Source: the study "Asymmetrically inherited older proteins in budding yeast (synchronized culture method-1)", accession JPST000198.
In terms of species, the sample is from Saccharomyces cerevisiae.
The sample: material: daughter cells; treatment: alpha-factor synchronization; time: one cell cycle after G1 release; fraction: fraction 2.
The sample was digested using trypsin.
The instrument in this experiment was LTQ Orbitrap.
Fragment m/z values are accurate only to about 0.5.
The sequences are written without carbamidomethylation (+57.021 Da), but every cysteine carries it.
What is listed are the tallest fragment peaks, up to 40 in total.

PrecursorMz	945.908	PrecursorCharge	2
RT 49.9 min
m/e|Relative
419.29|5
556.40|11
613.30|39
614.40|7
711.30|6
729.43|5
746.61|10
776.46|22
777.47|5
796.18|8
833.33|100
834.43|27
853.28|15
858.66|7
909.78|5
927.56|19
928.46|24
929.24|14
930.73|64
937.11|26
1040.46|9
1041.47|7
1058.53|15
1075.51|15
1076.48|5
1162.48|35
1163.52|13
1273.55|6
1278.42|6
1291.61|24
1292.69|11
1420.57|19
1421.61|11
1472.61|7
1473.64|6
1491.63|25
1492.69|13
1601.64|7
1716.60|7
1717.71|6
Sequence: GENVAEESEIGYGHEDR
Chance of being right: 0.99
PTMs: none; Molecular formula: C77H115N23O33; Calculated mass: 1889.8028 Da; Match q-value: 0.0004; Protein: Myosin tail region-interacting protein MTI1 (BBC1, P47068); Organism: Saccharomyces cerevisiae; Precursor neutral mass: 1889.801 Da; Residues the ladder does not order: G1-E2, E9-I10
Peak identities: 419.29 [y3 +EDR]; 556.40 [y4 +H]; 613.30 [y5 +G]; 776.46 [y6 +Y]; 833.33 [y7 +G]; 1075.51 [y9 +EI]; 1162.48 [y10 +S]; 1291.61 [y11 +E]; 1420.57 [y12 +E]; 1491.63 [y13 +A]; 746.61 [y13(2+)]; 796.18 [y14(2+) +V]; 853.28 [y15(2+) +N]; 729.43 [b7]; 1058.53 [b10 +SEI]; 1472.61 [b14]; 1601.64 [b15 +E]; 1716.60 [b16 +D]; 1273.55 [y11-H2O]; 711.30 [b7-H2O]; 1040.46 [b10-H2O]; 928.46 [y8-H2O or b9-NH3]; 937.11 [prec-H2O(2+)]; 614.40 [y5 13C]; 777.47 [y6 13C]; 834.43 [y7 13C]; 1076.48 [y9 13C]; 1163.52 [y10 13C]; 1292.69 [y11 13C]; 1421.61 [y12 13C]; 1492.69 [y13 13C]; 1717.71 [b16 13C]